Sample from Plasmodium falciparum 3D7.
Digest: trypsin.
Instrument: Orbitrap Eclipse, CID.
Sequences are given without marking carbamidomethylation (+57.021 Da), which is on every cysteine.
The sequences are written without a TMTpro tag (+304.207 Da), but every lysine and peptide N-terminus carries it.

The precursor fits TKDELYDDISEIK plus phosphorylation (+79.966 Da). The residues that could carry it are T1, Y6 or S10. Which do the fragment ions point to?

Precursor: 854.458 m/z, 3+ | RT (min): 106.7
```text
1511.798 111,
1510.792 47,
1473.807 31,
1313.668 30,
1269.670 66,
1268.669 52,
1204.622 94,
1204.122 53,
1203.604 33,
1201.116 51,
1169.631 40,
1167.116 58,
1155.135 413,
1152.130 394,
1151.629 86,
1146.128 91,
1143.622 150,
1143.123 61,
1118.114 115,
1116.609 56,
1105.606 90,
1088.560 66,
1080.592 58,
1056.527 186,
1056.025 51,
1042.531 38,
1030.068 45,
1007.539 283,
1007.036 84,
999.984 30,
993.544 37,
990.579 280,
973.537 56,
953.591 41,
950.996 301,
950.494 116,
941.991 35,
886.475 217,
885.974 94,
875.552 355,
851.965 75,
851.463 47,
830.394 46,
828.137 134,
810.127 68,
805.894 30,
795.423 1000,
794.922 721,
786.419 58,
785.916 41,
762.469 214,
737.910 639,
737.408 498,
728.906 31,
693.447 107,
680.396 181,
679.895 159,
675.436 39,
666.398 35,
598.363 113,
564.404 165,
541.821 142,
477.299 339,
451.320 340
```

Take b6++ at 679.895, b7++ at 737.408 and b8++ at 794.922: this evidence fits S10 and not Y6. With the modification on S10 there is a fit to b3++ at 477.299, b7++ at 737.408 and b8++ at 794.922; with it on T1 there is not. S10 is the modified position, so the peptide reads TKDELYDDIS(ph)EIK.

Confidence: confident
Fragment matches:
451.32	y1+
564.40	y2+
693.45	y3+
973.54	y5+
1088.56	y6+
953.59	b3+
477.30	b3++
541.82	b4++
598.36	b5++
679.90	b6++
1473.81	b7+
737.41	b7++
794.92	b8++
851.46	b9++
1056.03	b12++
675.44	y3-H2O+
762.47	y4-H3PO4+
875.55	y5-H3PO4+
990.58	y6-H3PO4+
1105.61	y7-H3PO4+
1268.67	y8-H3PO4+
1510.79	y10-H3PO4+
785.92	b8-H2O++
885.97	b10-H3PO4++
950.49	b11-H3PO4++
1007.04	b12-H3PO4++
680.40	b6++ M+1
737.91	b7++ M+1
786.42	b8-H2O++ M+1
795.42	b8++ M+1
851.97	b9++ M+1
1269.67	y8-H3PO4+ M+1